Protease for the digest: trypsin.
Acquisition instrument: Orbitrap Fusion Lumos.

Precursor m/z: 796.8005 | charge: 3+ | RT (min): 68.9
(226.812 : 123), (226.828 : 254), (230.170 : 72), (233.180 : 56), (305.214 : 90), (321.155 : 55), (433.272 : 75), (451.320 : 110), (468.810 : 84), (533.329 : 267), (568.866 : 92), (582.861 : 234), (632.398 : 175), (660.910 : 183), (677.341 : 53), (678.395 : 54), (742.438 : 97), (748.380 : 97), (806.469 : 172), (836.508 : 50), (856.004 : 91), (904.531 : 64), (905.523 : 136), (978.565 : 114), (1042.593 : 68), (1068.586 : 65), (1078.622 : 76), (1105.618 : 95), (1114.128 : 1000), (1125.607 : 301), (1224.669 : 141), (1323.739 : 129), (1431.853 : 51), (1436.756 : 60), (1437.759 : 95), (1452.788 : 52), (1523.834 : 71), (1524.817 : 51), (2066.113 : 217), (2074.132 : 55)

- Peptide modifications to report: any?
  Yes, record a TMTpro tag on the N-terminus and a TMTpro tag on K2.

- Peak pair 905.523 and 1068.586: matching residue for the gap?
  The peaks are 163.063 apart, matching tyrosine (Y) with residue mass 163.063.

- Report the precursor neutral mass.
  Taking the proton mass 1.00728 off the m/z and then multiplying by 3 gives 2387.380 Da.

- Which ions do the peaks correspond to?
  y5 at 678.395, y7 at 905.523, y8 at 1068.586, y9 at 1125.607, y10 at 1224.669, y11 at 1323.739, y12 at 1452.788, y13 at 1523.834, y14++ at 978.565, b1 at 433.272, b3++ at 468.810, b4++ at 533.329, b5++ at 582.861, b6++ at 632.398, b7++ at 660.910, b8++ at 742.438, b9++ at 806.469, b10++ at 856.004, y2-NH3 at 321.155, cleaved tag at 305.214

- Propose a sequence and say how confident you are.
  (tmtpro)-QK(tmtpro)AEVVGYQVVQIYR
Confidence: 0.99

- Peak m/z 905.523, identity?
  It is y7 at m/z 905.523: the last 7 residues (QVVQIYR), charge 1+.